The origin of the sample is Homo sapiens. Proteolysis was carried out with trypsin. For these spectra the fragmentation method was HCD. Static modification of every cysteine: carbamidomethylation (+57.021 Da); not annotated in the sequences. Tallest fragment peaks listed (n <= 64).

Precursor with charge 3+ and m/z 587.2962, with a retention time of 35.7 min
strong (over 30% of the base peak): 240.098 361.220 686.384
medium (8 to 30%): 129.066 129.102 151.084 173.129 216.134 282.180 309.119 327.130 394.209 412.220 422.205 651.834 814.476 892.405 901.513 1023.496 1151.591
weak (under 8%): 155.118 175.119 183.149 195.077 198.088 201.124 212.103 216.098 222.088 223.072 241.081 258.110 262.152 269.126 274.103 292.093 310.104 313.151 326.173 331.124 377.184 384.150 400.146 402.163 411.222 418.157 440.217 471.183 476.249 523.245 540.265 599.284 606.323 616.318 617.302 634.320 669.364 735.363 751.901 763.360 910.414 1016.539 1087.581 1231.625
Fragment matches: 175.119 is y1; 262.152 is y2; 361.220 is y3; 476.249 is y4; 686.384 is y6; 814.476 is y7; 901.513 is y8; 1016.539 is y9; 1087.581 is y10; 1231.625 is y12; 616.318 is y12++; 651.834 is y13++; 751.901 is y15++; 258.110 is b2; 669.364 is y6-NH3; 240.098 is b2-H2O; 241.081 is b2-NH3; 327.130 is b3-H2O; 440.217 is b4-H2O; 634.320 is b13-NH3++; 129.066 is internal AG; 173.129 is internal SI-CO; 198.088 is internal QS-H2O; 201.124 is internal SI; 216.098 is internal QS; 216.134 is internal SK; 274.103 is internal SAD; 326.173 is internal PID; 331.124 is internal GSAD
ID: Q[+0.9840]QSIAGSADSKPIDVSR
Estimated probability: 0.60
Runners-up: QQ[+0.9840]SIAGSADSKPIDVSR - 0.30
The site of the modification is ambiguous.
Source protein: Aminoacyl tRNA synthase complex-interacting multifunctional protein 1 (AIMP1, Q12904) | Position in protein: 138-154